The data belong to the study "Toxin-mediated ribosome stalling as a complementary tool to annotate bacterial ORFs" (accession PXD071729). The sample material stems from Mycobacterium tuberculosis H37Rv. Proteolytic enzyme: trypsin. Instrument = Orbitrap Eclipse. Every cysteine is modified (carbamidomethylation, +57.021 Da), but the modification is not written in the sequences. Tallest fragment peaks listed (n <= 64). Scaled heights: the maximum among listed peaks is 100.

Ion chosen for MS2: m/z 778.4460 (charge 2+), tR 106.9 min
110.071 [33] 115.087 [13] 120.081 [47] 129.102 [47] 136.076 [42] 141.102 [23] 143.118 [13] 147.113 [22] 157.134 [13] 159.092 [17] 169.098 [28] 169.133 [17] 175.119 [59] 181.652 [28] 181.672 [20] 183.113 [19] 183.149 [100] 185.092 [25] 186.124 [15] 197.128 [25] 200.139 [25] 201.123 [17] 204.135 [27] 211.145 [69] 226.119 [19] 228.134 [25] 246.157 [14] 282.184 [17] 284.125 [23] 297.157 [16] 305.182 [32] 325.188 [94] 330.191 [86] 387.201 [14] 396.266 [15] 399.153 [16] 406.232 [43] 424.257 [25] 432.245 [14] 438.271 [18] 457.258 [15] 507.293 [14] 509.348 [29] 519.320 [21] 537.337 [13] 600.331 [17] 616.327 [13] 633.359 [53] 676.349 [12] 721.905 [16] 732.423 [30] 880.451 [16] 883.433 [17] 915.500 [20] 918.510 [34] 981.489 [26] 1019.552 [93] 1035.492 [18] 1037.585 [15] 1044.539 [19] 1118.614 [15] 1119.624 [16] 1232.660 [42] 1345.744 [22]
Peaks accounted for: 147.113 [y1 +K] | 204.135 [y2 +G] | 305.182 [y3 +T] | 406.232 [y4 +T] | 519.320 [y5 +L] | 633.359 [y6 +N] | 732.423 [y7 +V] | 918.510 [y8 +W] | 1019.552 [y9 +T] | 1118.614 [y10 +V] | 1232.660 [y11 +N] | 1345.744 [y12 +L] | 721.905 [y13^2 +P] | 211.145 [b2 +LP] | 438.271 [b4 +LN] | 537.337 [b5 +V] | 1037.585 [b9] | 129.102 [y1-H2O] | 186.124 [y2-H2O] | 616.327 [y6-NH3] | 183.149 [a2] | 509.348 [a5] | 325.188 [internal PLN] | 387.201 [internal VTW] | 424.257 [internal PLNV] | 159.092 [imm. W] | 1119.624 [y10 13C]
First choice: LPLNVTWVNLTTGK
ID confidence: confident, 99%
Elemental formula: C72H118N18O20
Monoisotopic mass: 1554.8770 Da
Error: +0.3 ppm
Explained intensity: 52%
Bond coverage: 13 of 13
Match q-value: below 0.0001
Protein: Conserved ala-, pro-rich protein (Rv1157c, O06555)
Position in protein: 300-313
Precursor neutral mass: 1554.877 Da
Stretches of unproven order: none